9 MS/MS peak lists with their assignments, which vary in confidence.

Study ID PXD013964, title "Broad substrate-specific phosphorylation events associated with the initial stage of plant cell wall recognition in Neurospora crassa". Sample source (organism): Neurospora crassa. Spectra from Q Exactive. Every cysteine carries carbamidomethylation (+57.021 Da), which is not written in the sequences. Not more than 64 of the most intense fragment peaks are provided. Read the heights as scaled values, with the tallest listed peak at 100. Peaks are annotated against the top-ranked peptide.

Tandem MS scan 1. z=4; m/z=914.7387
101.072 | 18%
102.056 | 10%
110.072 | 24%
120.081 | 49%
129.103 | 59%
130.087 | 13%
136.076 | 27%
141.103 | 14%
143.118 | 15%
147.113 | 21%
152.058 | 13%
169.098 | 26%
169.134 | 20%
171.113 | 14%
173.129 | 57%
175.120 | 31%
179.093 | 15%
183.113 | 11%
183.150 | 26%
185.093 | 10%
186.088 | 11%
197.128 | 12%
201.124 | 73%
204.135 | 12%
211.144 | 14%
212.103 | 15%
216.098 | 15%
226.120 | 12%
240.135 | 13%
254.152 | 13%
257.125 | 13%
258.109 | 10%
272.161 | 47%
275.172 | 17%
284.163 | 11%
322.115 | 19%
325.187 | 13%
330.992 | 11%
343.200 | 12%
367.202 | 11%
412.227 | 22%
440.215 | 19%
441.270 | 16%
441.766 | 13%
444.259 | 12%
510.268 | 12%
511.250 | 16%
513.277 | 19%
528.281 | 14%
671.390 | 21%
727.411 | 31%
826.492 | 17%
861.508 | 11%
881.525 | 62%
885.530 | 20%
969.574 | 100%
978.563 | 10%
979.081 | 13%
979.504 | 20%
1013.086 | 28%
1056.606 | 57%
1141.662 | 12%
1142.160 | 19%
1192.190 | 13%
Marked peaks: no assignments
Rank 1: unassigned

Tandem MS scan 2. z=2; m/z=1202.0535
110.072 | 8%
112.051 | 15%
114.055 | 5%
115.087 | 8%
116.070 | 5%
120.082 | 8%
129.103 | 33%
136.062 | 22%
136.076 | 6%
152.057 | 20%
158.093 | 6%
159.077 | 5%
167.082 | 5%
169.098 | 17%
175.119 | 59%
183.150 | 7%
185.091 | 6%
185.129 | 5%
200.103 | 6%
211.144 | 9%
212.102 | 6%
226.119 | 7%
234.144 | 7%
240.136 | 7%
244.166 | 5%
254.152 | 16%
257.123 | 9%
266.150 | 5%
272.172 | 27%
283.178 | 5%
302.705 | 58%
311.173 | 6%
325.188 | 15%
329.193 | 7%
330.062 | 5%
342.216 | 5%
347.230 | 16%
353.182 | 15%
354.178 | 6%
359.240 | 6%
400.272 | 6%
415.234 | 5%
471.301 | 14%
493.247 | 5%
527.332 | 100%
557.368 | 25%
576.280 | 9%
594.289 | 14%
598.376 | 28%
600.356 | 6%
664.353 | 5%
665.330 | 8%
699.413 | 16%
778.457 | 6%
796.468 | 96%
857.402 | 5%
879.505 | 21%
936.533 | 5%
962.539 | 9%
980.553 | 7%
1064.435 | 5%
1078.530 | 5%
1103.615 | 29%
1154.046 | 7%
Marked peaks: no assignments
Rank 1: not identified

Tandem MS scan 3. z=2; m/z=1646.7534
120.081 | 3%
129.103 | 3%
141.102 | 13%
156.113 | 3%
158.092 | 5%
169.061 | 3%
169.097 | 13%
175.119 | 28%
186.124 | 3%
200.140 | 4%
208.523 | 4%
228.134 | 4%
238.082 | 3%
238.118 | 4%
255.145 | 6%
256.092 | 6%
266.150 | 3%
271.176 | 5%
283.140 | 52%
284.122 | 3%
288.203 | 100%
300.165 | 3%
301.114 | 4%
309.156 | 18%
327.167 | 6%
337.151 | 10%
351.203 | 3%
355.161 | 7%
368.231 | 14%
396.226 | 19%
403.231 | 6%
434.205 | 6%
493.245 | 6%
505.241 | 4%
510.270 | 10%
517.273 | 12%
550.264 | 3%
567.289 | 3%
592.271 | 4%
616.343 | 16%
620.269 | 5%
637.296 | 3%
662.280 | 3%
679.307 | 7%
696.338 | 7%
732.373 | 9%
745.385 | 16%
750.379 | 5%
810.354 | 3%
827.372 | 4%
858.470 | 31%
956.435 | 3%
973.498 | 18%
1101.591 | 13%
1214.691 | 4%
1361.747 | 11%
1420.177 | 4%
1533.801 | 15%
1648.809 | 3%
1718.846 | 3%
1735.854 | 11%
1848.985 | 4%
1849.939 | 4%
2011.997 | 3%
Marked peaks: {"y_1+ +R": 175.119, "y_2+ +L": 288.203, "y_3+ +D": 403.231, "y_4+ +N": 517.273, "y_5+ +V": 616.343, "y_6+ +E": 745.385, "y_7+ +I": 858.470, "y_8+ +D": 973.498, "y_9+ +K": 1101.591, "y_11+ +FI": 1361.747, "y_13+ +GD": 1533.801, "y_14+ +D": 1648.809, "y_15+ +S": 1735.854, "y_17+ +YI": 2011.997, "y_1-NH3+": 158.092, "y_2-NH3+": 271.176, "b_2-H2O+": 169.061, "b_3-H3PO4+": 256.092, "b_4-H3PO4+": 355.161, "b_7-H3PO4+": 637.296, "b_8-H3PO4+": 750.379, "internal-PA-CO": 141.102, "internal-PA": 169.097, "internal-NI-CO": 200.140, "internal-NI": 228.134, "internal-PAN": 283.140, "internal-NGE": 301.114, "internal-PANI": 396.226, "internal-PANIN": 510.270, "internal-PANING": 567.289, "imm. F": 120.081}
Rank 1: EGS[Phospho]VPANINGEMYISDGDFIKDIEVNDLR as its M+2 isotope
Match confidence: 95%
Alternative assignments: n/a
Modified residues: phosphorylation on S3 | Monoisotopic mass: 3289.4850 Da | Matched intensity: 72%

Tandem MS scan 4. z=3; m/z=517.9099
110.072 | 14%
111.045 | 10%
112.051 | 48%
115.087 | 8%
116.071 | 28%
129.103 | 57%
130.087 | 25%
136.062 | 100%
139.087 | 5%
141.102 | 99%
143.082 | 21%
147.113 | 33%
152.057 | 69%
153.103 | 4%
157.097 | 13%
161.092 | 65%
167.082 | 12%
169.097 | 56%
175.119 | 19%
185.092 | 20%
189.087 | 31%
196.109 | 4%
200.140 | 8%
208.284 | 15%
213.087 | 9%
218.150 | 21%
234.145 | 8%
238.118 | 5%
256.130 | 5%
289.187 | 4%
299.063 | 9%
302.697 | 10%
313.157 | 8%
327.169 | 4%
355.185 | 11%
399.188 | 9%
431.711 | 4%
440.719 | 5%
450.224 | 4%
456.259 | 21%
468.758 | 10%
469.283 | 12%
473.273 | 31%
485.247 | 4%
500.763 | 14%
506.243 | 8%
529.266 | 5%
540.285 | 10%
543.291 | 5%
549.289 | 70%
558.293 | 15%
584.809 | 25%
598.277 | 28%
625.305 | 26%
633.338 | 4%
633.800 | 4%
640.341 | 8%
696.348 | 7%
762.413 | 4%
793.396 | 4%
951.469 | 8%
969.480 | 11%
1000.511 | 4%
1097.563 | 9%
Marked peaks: {"y_1+ +K": 147.113, "y_2+ +A": 218.150, "y_3+ +A": 289.187, "y_5+ +PS": 473.273, "y_12++": 598.277, "y_13++ +A": 633.800, "b_2+ +TS": 189.087, "y_1-H2O+": 129.103, "y_1-NH3+": 130.087, "y_2-H2O+": 200.140, "y_11-H3PO4+": 1000.511, "y_11-H3PO4++": 500.763, "y_12-H3PO4+": 1097.563, "y_12-H3PO4++": 549.289, "y_13-H3PO4++": 584.809, "y_14-H3PO4++": 633.338, "a_2+": 161.092, "parent-H3PO4+++": 485.247, "internal-SPA-H2O": 238.118, "internal-SPA": 256.130, "internal-PSAA": 327.169}
Rank 1: TSPAPSSGRAS[Phospho]PSAAK
Match confidence: 75%
Alternative assignments: TSPAPSS[Phospho]GRASPSAAK (confidence 15%); TSPAPS[Phospho]SGRASPSAAK (confidence 5%)
These differ only in where the modification sits.

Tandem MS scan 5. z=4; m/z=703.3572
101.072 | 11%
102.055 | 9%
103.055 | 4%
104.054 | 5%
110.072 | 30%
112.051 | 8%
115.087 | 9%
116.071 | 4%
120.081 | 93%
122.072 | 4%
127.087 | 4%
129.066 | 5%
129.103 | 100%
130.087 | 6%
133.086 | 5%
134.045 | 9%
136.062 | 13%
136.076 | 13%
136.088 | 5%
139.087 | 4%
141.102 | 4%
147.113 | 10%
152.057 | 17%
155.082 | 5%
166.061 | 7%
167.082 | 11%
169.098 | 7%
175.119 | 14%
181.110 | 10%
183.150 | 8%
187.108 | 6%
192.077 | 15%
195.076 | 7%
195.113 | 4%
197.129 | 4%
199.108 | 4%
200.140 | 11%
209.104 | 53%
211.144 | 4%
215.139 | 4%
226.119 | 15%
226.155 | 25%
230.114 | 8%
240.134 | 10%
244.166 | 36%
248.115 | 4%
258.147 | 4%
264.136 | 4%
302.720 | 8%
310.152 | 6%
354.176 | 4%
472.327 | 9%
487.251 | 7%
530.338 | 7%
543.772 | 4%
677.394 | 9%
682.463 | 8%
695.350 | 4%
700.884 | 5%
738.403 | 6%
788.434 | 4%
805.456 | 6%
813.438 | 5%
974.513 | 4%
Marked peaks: no assignments
Rank 1: no confident match

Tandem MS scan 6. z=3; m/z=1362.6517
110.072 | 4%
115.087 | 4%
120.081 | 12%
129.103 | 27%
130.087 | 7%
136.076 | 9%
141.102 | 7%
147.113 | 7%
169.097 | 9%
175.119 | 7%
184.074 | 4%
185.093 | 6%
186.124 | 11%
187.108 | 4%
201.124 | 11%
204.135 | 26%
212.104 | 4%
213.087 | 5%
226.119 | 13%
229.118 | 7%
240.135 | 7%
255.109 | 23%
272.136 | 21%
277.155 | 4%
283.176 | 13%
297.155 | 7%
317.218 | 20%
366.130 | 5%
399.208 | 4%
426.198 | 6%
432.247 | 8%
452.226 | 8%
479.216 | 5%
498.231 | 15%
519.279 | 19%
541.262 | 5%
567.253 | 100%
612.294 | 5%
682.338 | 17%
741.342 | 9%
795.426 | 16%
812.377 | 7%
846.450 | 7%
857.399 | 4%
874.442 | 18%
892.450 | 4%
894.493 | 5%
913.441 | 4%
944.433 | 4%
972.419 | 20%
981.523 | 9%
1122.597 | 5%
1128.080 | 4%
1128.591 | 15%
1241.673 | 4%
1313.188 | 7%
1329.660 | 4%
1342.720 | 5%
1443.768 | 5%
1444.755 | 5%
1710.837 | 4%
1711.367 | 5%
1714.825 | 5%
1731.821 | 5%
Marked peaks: no assignments
Rank 1: none found

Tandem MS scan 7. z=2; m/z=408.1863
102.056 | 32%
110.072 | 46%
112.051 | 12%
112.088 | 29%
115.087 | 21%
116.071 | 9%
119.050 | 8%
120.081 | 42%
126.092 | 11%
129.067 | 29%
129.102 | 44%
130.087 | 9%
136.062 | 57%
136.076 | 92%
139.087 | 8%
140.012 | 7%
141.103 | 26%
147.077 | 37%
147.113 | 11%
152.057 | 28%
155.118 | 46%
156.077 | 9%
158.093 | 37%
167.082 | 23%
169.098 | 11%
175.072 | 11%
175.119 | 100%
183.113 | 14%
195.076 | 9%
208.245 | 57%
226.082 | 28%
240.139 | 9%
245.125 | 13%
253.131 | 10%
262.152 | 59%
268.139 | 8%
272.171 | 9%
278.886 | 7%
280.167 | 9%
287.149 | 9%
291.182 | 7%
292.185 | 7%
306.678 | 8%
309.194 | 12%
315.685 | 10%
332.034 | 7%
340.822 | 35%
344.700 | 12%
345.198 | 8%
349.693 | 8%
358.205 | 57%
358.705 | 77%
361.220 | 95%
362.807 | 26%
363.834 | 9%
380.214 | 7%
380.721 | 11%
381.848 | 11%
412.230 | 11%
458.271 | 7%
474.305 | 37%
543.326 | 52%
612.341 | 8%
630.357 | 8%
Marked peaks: {"y_1+ +R": 175.119, "y_2+ +S": 262.152, "y_3+ +V": 361.220, "y_4+ +L": 474.305, "b_2+ +SS": 175.072, "y_1-NH3+": 158.093, "y_2-NH3+": 245.125, "y_5-H3PO4+": 543.326, "y_6-H3PO4+": 630.357, "y_6-H3PO4++": 315.685, "a_2+": 147.077, "imm. R-NH3": 112.088}
Rank 1: SSS[Phospho]LVSR
Match confidence: 95%
Alternative assignments: n/a
Modified residues: phosphorylation on S3 | Monoisotopic mass: 814.3586 Da | Matched intensity: 31%

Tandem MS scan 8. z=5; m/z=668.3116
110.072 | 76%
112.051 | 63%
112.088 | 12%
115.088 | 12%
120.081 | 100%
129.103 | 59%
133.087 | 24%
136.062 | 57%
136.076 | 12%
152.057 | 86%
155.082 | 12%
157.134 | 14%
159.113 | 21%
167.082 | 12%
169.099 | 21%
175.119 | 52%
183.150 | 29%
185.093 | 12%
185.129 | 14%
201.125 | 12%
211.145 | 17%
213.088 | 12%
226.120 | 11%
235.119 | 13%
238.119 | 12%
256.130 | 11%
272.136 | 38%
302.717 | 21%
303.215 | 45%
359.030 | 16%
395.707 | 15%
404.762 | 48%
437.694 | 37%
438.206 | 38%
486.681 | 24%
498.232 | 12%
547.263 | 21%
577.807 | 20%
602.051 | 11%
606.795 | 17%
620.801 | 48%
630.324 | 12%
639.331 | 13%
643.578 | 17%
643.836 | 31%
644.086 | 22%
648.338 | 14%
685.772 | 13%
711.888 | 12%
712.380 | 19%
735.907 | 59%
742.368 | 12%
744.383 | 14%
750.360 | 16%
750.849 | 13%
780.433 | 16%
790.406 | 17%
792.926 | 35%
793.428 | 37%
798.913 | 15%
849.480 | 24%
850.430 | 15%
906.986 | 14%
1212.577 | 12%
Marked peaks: no assignments
Rank 1: no reliable match

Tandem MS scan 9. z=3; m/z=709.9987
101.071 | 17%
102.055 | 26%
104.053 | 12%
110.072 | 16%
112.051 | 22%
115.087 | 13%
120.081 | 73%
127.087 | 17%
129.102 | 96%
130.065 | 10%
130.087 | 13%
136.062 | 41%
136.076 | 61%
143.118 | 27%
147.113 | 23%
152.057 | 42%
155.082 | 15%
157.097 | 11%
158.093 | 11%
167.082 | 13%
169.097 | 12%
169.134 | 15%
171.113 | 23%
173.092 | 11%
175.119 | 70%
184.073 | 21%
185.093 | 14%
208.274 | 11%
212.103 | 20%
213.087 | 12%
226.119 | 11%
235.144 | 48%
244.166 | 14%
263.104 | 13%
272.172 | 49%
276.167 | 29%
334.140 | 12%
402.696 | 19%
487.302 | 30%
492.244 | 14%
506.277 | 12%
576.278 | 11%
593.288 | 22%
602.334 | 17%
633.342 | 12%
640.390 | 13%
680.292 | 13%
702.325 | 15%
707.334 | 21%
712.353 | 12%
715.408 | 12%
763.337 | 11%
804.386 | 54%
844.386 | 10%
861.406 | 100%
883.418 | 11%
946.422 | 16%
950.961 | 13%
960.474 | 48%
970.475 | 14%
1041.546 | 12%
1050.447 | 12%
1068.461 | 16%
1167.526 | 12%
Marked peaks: no assignments
Rank 1: none found